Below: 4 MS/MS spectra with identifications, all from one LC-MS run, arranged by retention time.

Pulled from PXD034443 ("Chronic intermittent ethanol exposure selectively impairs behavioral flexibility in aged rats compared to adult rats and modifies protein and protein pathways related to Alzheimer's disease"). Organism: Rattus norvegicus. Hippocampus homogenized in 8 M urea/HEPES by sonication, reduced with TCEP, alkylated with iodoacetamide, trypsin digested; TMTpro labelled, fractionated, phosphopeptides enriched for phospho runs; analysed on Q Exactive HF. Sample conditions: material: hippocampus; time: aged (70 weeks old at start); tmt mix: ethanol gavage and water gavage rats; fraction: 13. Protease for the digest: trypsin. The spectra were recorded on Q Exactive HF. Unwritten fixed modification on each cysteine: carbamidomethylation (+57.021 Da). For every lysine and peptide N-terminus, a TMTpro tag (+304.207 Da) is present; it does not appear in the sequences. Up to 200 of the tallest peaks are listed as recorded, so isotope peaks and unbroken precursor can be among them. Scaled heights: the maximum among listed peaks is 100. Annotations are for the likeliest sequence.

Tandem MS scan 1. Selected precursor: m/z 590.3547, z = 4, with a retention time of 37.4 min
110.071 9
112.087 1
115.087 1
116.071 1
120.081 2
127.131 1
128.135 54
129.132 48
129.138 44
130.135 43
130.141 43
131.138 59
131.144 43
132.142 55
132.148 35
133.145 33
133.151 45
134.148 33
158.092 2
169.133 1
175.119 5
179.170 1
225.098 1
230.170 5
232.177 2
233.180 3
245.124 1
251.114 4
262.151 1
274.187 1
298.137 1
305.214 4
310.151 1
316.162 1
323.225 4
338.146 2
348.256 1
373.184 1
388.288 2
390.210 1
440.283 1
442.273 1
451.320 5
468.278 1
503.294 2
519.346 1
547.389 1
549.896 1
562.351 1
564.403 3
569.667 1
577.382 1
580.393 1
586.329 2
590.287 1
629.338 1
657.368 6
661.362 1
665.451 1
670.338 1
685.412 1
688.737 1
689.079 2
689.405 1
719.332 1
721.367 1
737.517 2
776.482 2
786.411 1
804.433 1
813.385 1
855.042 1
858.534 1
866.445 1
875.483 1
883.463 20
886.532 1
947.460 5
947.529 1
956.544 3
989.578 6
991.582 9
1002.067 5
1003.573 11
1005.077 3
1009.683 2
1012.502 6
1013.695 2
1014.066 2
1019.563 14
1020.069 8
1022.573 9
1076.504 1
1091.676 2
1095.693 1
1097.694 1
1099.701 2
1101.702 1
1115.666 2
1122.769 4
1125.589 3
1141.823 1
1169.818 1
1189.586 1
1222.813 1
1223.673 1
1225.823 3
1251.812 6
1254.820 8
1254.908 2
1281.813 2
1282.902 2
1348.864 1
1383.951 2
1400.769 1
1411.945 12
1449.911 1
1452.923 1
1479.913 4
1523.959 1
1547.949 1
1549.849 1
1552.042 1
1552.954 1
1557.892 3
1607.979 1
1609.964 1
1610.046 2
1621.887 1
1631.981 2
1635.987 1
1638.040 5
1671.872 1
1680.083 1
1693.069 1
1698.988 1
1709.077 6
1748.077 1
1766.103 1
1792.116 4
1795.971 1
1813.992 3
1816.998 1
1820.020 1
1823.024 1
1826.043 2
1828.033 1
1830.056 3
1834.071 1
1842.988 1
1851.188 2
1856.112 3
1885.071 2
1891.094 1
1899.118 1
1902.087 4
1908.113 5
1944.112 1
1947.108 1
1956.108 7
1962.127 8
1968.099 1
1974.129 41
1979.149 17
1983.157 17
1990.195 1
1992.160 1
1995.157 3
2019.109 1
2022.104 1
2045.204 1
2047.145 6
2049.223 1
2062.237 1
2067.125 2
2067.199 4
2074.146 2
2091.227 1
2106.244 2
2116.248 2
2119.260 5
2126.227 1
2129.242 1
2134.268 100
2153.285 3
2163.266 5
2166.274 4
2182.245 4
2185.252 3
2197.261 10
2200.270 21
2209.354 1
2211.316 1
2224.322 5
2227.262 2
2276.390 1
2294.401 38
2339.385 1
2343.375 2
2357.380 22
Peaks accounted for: y1 at 175.12; y2 at 262.15; y3 at 390.21; y4 at 503.29; y6 at 721.37; y8 at 947.46; y9 at 1076.50; y10 at 1189.59; y11 at 1621.89; b1 at 737.52; b2 at 1169.82; b3 at 1282.90; b4 at 1411.95; b6 at 1638.04; b7 at 1709.08; b7++ at 855.04; b8 at 1856.11; y1-NH3 at 158.09; y2-NH3 at 245.12; y3-NH3 at 373.18; y5-CH4SO at 586.33; y6-CH4SO at 657.37; y7-CH4SO at 786.41; y8-CH4SO at 883.46; y9-CH4SO at 1012.50; y10-CH4SO at 1125.59; y11-CH4SO at 1557.89; b8-CH4SO at 1792.12; b11-H2O at 2166.27; a2 at 1141.82; a3 at 1254.91; a4 at 1383.95; a6 at 1610.05; immonium R-NH3 at 112.09; cleaved tag at 305.21; reporter ion at 127.13; reporter ion at 128.14; reporter ion at 129.13; reporter ion at 129.14; reporter ion at 130.14; reporter ion at 130.14; reporter ion at 131.14; reporter ion at 131.14; reporter ion at 132.14; reporter ion at 132.15; reporter ion at 133.15; reporter ion at 133.15; reporter ion at 134.15
Candidate sequences:
- KKIEPEAM[Oxidation]LQSR (confidence 0.90)
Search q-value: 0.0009
Species: Rattus norvegicus

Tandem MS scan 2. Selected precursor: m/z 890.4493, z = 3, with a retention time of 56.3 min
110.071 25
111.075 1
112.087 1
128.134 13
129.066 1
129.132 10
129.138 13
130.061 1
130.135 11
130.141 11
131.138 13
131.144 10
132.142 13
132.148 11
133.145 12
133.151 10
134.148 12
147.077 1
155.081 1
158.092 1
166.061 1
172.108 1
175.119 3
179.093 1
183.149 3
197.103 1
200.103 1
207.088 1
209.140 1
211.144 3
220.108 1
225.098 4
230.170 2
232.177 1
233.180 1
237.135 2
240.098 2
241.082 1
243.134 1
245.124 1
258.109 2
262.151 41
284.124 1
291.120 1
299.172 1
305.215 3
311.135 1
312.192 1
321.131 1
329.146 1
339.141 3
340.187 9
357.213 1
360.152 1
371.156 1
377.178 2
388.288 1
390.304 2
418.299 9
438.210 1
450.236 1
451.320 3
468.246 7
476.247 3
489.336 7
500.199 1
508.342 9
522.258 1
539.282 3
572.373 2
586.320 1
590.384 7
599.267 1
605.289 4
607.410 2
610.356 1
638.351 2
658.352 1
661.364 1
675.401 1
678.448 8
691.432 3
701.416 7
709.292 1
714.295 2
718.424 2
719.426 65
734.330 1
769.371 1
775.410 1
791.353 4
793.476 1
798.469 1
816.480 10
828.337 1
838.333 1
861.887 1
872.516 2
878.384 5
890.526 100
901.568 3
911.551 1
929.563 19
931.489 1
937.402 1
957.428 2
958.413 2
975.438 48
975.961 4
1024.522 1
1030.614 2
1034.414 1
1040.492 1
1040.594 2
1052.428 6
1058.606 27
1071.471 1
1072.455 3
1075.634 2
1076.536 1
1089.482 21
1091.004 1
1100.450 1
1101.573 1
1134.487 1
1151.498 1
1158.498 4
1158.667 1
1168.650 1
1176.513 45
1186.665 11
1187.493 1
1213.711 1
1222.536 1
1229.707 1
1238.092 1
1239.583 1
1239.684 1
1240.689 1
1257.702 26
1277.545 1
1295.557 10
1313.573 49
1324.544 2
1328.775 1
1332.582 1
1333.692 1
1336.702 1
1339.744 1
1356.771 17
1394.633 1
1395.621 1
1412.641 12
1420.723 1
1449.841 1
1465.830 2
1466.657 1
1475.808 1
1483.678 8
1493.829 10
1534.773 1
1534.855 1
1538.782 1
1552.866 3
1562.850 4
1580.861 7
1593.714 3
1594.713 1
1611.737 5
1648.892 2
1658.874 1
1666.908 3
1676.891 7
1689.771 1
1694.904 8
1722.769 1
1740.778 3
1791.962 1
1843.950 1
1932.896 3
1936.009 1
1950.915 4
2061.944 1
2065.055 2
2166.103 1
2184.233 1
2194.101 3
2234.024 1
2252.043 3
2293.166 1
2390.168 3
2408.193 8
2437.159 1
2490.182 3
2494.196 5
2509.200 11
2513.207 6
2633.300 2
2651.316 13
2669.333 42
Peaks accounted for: y1 at 175.12; y2 at 262.15; y3 at 377.18; y4 at 476.25; y5 at 605.29; y6 at 734.33; y7 at 791.35; y8 at 878.38; y9 at 975.44; y10 at 1089.48; y11 at 1176.51; y12 at 1313.57; y13 at 1412.64; y14 at 1483.68; y15 at 1611.74; y16 at 1740.78; y18 at 1950.92; y18++ at 975.96; y19++ at 1040.49; y20++ at 1091.00; y21 at 2252.04; b1 at 418.30; b2 at 489.34; b3 at 590.38; b4 at 719.43; b5 at 816.48; b6 at 929.56; b7 at 1058.61; b8 at 1186.67; b9 at 1257.70; b10 at 1356.77; b11 at 1493.83; b12 at 1580.86; b13 at 1694.90; b14 at 1791.96; b16 at 1936.01; b17 at 2065.06; b18 at 2194.10; b19 at 2293.17; b20 at 2408.19; y1-NH3 at 158.09; y2-NH3 at 245.12; y3-NH3 at 360.15; y9-H2O at 957.43; y9-NH3 at 958.41; y10-H2O at 1071.47; y10-NH3 at 1072.46; y11-H2O at 1158.50; y12-H2O at 1295.56; y13-H2O at 1394.63; y14-NH3 at 1466.66; y15-H2O at 1593.71; y16-H2O at 1722.77; y16-H2O++ at 861.89; y18-H2O at 1932.90; y19-H2O at 2061.94; y21-H2O at 2234.02; b3-H2O at 572.37; b4-H2O at 701.42; b5-H2O at 798.47; b6-H2O at 911.55; b7-H2O at 1040.59; b8-H2O at 1168.65; b9-H2O at 1239.68; b10-NH3 at 1339.74; b11-H2O at 1475.81; b12-H2O at 1562.85; b13-H2O at 1676.89; b15-NH3++ at 931.49; b17-NH3++ at 1024.52; b20-H2O at 2390.17; a1 at 390.30; a4 at 691.43; a6 at 901.57; a7 at 1030.61; a8 at 1158.67; a9 at 1229.71; a10 at 1328.78; a11 at 1465.83; a12 at 1552.87; a13 at 1666.91; a18 at 2166.10; precursor at 2669.33; internal QA-CO at 172.11; internal PL-CO at 183.15; internal HS-CO at 197.10; internal QA at 200.10; internal HS-H2O at 207.09; internal VH-CO at 209.14; internal PL at 211.14; internal HS at 225.10; internal VH at 237.14; internal EQ-H2O at 240.10; internal LE at 243.13; internal EQ at 258.11; internal QAV at 299.17; internal EQA-H2O at 311.14; internal HSN-H2O at 321.13; internal EQA at 329.15; internal HSN at 339.14; internal EPL at 340.19; internal PSGE at 371.16; internal VHSN at 438.21; internal PLEQ at 468.25; internal PSGEE at 500.20; internal PLEQA at 539.28; internal PSGEEV at 599.27; internal PLEQAV at 638.35; immonium H at 110.07; immonium R-NH3 at 112.09; cleaved tag at 305.22; reporter ion at 128.13; reporter ion at 129.13; reporter ion at 129.14; reporter ion at 130.14; reporter ion at 130.14; reporter ion at 131.14; reporter ion at 131.14; reporter ion at 132.14; reporter ion at 132.15; reporter ion at 133.15; reporter ion at 133.15; reporter ion at 134.15; immonium H iso1 at 111.08; b9-H2O iso1 at 1240.69; y15-H2O iso1 at 1594.71
Candidate sequences:
- LATEPLEQAVHSNPSGEEVDSR (confidence 0.99)
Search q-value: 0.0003

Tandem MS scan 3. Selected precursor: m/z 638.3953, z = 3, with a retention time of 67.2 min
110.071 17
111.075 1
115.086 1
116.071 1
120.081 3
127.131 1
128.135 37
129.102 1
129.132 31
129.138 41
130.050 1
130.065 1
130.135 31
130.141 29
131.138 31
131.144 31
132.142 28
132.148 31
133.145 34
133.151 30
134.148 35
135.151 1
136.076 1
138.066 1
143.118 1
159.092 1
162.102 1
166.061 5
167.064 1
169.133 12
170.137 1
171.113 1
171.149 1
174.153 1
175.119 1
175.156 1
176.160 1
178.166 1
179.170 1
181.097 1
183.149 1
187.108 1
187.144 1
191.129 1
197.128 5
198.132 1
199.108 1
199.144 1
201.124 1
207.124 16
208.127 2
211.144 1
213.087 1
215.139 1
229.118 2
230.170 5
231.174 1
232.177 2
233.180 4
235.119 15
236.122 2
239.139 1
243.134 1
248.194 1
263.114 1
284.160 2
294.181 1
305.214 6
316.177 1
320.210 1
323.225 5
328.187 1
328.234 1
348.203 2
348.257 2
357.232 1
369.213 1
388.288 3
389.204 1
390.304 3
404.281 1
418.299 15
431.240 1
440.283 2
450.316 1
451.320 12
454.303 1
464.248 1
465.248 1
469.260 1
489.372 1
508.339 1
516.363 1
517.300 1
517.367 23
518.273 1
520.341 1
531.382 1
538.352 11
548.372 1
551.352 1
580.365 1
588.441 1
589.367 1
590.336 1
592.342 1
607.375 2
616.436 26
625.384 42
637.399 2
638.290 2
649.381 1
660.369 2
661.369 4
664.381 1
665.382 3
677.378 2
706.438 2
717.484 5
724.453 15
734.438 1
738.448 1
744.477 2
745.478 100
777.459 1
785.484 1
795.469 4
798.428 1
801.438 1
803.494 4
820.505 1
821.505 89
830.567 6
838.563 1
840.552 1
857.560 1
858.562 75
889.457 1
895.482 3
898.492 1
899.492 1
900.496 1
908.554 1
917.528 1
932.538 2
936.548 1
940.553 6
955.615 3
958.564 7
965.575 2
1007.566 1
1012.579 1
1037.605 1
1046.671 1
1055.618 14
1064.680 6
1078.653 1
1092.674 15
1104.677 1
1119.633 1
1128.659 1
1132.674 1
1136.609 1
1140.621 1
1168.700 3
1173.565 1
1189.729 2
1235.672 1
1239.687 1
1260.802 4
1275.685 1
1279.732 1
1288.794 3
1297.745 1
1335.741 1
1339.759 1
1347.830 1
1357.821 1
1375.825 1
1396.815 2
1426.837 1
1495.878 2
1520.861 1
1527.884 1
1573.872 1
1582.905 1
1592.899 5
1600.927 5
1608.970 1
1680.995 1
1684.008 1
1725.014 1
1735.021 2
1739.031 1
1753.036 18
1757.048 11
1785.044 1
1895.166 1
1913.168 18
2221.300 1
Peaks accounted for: y1 at 451.32; y2 at 538.35; y3 at 625.38; y4 at 724.45; y5 at 821.51; y6 at 958.56; y7 at 1055.62; y8 at 1168.70; y9 at 1297.75; y9++ at 649.38; y10 at 1396.82; y11 at 1495.88; b1 at 418.30; b2 at 517.37; b3 at 616.44; b4 at 745.48; b5 at 858.56; b6 at 955.62; b7 at 1092.67; b8 at 1189.73; b9 at 1288.79; b10 at 1375.83; y2-H2O at 520.34; y3-H2O at 607.38; y4-H2O at 706.44; y5-H2O at 803.49; y6-H2O at 940.55; y7-H2O at 1037.61; y9-H2O at 1279.73; b5-H2O at 840.55; b10-H2O at 1357.82; a1 at 390.30; a2 at 489.37; a3 at 588.44; a4 at 717.48; a5 at 830.57; a7 at 1064.68; a9 at 1260.80; a10 at 1347.83; precursor at 1913.17; internal PV-CO at 169.13; internal VV-CO at 171.15; internal LP-CO at 183.15; internal VS at 187.11; internal PV at 197.13; internal VV at 199.14; internal VE-CO at 201.12; internal PH-CO at 207.12; internal LP at 211.14; internal EL-CO at 215.14; internal VE at 229.12; internal PH at 235.12; internal EL at 243.13; internal PVS at 284.16; internal VVE at 328.19; internal LPH at 348.20; internal PHPV at 431.24; internal PHPVS at 518.27; immonium H at 110.07; cleaved tag at 305.21; reporter ion at 127.13; reporter ion at 128.14; reporter ion at 129.13; reporter ion at 129.14; reporter ion at 130.14; reporter ion at 130.14; reporter ion at 131.14; reporter ion at 131.14; reporter ion at 132.14; reporter ion at 132.15; reporter ion at 133.15; reporter ion at 133.15; reporter ion at 134.15; reporter ion at 135.15; immonium H iso1 at 111.08; internal PV-CO iso1 at 170.14; internal PV iso1 at 198.13; internal PH-CO iso1 at 208.13; internal PH iso1 at 236.12
Candidate sequences:
- LVVELPHPVSSK (confidence 0.99)
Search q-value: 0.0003
Species: Rattus norvegicus

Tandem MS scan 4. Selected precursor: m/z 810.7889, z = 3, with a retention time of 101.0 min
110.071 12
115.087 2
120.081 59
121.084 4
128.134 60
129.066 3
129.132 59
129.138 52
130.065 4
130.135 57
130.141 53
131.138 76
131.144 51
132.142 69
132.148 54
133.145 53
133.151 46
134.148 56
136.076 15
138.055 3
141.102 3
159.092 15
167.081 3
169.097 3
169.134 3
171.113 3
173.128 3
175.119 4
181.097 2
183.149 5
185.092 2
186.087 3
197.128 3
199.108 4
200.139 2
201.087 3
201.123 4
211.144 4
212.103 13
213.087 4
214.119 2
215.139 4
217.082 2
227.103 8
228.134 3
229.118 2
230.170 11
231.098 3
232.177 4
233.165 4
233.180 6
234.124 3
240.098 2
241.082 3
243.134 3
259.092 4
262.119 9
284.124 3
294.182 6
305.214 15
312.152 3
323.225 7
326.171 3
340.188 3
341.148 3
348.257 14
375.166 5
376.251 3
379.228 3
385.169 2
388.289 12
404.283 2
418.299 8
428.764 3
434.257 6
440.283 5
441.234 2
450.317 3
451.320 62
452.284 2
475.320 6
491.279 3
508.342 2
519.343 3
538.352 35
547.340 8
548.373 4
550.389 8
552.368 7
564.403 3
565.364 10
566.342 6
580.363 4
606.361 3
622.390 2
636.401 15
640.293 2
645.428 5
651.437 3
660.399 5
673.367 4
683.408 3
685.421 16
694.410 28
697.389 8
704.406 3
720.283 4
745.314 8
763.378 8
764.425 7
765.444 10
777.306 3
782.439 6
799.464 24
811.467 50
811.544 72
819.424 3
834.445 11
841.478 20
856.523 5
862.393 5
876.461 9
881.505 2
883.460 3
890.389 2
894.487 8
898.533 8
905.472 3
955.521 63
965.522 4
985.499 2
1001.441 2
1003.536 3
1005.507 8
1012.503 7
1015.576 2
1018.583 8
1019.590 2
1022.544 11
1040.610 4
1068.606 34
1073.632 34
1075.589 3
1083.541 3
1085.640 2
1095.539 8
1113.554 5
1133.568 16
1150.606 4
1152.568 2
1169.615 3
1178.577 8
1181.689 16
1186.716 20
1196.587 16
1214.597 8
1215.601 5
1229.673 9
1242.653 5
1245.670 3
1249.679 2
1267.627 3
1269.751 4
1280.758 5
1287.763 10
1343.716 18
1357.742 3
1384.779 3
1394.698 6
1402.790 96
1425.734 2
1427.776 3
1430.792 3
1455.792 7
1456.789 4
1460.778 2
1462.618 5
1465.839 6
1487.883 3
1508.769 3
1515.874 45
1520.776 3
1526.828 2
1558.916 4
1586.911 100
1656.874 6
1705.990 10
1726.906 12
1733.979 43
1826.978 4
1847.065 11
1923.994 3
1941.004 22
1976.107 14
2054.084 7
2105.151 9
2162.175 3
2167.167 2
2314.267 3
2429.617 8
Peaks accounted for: y1 at 451.32; y2 at 565.36; y3 at 636.40; y4 at 765.44; y5 at 894.49; y6 at 965.52; y7 at 1022.54; y8 at 1150.61; y9 at 1249.68; b1 at 434.26; b2 at 547.34; b3 at 694.41; b4 at 841.48; b5 at 955.52; b6 at 1068.61; b7 at 1181.69; b8 at 1280.76; b10 at 1465.84; y8-NH3 at 1133.57; y10-NH3++ at 673.37; a2 at 519.34; a6 at 1040.61; internal NILV at 440.28; immonium F at 120.08; cleaved tag at 305.21; reporter ion at 128.13; reporter ion at 129.13; reporter ion at 129.14; reporter ion at 130.14; reporter ion at 130.14; reporter ion at 131.14; reporter ion at 131.14; reporter ion at 132.14; reporter ion at 132.15; reporter ion at 133.15; reporter ion at 133.15; reporter ion at 134.15; immonium F iso1 at 121.08
Candidate sequences:
- EIFFNILVQGAEEANK (confidence 0.99)
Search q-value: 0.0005